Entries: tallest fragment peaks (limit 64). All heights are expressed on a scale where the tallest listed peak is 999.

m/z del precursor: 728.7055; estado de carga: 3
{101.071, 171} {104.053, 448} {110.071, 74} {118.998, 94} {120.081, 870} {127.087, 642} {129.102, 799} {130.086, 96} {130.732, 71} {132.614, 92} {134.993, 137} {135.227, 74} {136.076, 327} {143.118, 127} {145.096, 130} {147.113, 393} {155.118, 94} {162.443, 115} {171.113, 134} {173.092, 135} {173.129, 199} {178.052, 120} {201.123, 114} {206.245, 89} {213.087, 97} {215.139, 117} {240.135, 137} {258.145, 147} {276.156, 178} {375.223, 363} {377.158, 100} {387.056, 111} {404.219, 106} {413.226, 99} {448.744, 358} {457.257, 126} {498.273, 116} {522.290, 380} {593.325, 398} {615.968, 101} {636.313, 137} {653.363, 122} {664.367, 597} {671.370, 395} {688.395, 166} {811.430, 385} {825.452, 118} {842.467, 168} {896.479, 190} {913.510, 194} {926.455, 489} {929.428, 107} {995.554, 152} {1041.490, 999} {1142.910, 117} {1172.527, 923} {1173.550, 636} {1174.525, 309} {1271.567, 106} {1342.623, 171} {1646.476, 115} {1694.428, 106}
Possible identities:
1. ATKEQLK(+43.01)AVMDDFAAFVEK 95%
Mods: carbamylation on K7 | Molecular formula: C97H154N24O31S | Error: +0.6 ppm | Bonds covered: 14 of 18 | Source protein: Albumin (ALB, P02768) | Organism: Homo sapiens | Observed mass: 2183.095 Da
Ion assignments: 147.113 -> y1+, 276.156 -> y2+, 375.223 -> y3+, 522.290 -> y4+, 593.325 -> y5+, 664.367 -> y6+, 811.430 -> y7+, 926.455 -> y8+, 1041.490 -> y9+, 1172.527 -> y10+, 636.313 -> y11++, 1342.623 -> y12+, 173.092 -> b2+, 671.370 -> b6+, 842.467 -> b7+, 913.510 -> b8+, 457.257 -> b8++, 129.102 -> y1-H2O+, 130.086 -> y1-NH3+, 258.145 -> y2-H2O+, 653.363 -> b6-H2O+, 825.452 -> b7-NH3+, 413.226 -> b7-NH3++, 896.479 -> b8-NH3+, 448.744 -> b8-NH3++, 995.554 -> b9-NH3+, 498.273 -> b9-NH3++, 145.096 -> a2+, 143.118 -> internal AV-CO, 171.113 -> internal AV, 101.071 -> Imm-Q, 104.053 -> Imm-M, 120.081 -> Imm-F

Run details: Sample origin: Homo sapiens. Conditions of this sample: material: UPS1 protein standard spike-in; dose: 600 fmol UPS1; method: Q Exactive shotgun LC-MS/MS. Digested with trypsin. Fragmentation method: HCD.